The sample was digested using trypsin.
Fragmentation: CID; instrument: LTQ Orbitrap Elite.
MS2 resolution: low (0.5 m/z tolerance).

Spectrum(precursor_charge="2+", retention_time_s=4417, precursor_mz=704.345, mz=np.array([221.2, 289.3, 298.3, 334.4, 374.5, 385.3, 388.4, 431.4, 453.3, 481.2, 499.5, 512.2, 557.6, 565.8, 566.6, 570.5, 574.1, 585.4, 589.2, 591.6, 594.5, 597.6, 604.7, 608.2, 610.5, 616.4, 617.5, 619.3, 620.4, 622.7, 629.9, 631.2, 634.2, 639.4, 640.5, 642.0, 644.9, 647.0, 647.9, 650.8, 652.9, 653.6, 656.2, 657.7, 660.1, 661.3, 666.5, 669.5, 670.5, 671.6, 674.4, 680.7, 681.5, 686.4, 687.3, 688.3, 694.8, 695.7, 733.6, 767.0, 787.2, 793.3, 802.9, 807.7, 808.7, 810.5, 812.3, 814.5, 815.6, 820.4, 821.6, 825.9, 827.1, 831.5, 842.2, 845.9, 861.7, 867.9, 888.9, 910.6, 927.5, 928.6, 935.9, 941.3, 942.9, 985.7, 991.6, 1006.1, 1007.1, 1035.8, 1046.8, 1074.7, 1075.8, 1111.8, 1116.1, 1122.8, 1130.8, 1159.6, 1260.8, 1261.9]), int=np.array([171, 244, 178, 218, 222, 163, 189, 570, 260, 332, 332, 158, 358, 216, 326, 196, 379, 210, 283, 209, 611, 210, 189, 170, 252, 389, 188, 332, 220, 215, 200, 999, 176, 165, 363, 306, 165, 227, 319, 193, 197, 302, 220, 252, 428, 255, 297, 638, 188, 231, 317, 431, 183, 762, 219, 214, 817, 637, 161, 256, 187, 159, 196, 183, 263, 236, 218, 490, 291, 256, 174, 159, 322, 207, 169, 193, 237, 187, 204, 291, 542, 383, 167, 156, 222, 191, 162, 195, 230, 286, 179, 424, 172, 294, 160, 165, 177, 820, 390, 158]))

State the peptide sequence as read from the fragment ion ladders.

The precursor at m/z 704.345 with charge 2+ has a neutral mass of 1406.675 Da.

y-ion series, C-terminus onward, starting at 19.018 (water plus a proton):
y? 499.5: +480.5 = a stretch that the mass alone does not identify
y? 570.5: +71.0 = A
y? 814.5: +244.0 = a gap that may be D + E, or F + P, or L/I + M, or M(+15.99) + P (this step gives no order)
y? 927.5: +113.0 = L/I
y? 1074.7: +147.2 = F
From the last y ion to the intact peptide (MH+): 333.0 = a gap that may be F + W, or M(+15.99) + W (this step gives no order)

b ions read from the N-terminal end; the starting point is a proton (1.007):
b2 221.2: +220.2 = a gap that may be G + Y (this step gives no order)
b3 334.4: +113.2 = L/I
b4 481.2: +146.8 = F
b5 594.5: +113.3 = L/I
b? 1046.8: +452.3 = a stretch that the mass alone does not identify
b? 1159.6: +112.8 = L/I
b? 1260.8: +101.2 = T
Final b -> MH+ less water: 128.9 = E

Across the two ladders, b 1046.8 to the complement of y 499.5: 137.6 = H

From these steps alone: {220.2}LFL{244.0}AHLTE. I and L are not distinguished.

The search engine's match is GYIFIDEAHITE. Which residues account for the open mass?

220.2 = GY (calculated 220.085)
244.0 = DE (calculated 244.070)
The whole peptide comes to 1406.672 Da, against 1406.675 measured.

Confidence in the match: 99%
What each peak is: y4 = 499.5 | y5 = 570.5 | y7 = 814.5 | y8 = 927.5 | y9 = 1074.7 | b2 = 221.2 | b3 = 334.4 | b4 = 481.2 | b5 = 594.5 | b9 = 1046.8 | b10 = 1159.6 | b11 = 1260.8 | b11^2+ = 631.2 | b7-H2O = 820.4 | a4 = 453.3 | y6-H2O or a6 = 681.5 | y7 isotope = 815.6 | b7-H2O isotope = 821.6 | y8 isotope = 928.6 | y9 isotope = 1075.8 | b11 isotope = 1261.9